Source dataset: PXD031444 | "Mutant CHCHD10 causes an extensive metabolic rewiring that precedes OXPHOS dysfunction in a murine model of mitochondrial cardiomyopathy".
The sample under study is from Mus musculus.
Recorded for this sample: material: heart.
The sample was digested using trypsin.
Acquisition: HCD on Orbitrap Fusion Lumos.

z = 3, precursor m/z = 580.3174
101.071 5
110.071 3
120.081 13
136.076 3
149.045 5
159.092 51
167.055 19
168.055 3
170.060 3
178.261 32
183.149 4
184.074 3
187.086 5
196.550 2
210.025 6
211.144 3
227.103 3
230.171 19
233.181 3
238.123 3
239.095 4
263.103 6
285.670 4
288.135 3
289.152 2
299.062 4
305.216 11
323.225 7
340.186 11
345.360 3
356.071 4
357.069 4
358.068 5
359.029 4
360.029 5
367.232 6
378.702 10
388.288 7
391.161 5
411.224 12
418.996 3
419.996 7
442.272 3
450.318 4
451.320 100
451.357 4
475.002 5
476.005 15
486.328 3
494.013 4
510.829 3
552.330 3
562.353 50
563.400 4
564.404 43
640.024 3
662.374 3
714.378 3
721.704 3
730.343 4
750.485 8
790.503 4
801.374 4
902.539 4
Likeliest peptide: FDQPLEASTWLK(tmtpro)
ID confidence: very high
PTMs: a TMTpro tag on K12; Calculated monoisotopic mass: 1737.9262 Da; Precursor mass error: +2.4 ppm; Matched intensity: 49%; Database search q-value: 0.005; From protein: Small ribosomal subunit protein mS29 (Dap3, Q9ER88); Protein's organism: Mus musculus; Order taken from the database: F1-D2, P4-E6, S8-T9
Annotation: 451.32 is y1+, 564.40 is y2+, 750.49 is y3+, 263.10 is b2+, 391.16 is b3+, 730.34 is b6+, 801.37 is b7+, 367.23 is y3-NH3++, 183.15 is int PL-CO, 211.14 is int PL, 288.14 is int TW, 340.19 is int PLE, 411.22 is int PLEA, 101.07 is imm Q, 120.08 is imm F, 159.09 is imm W, 305.22 is intact tag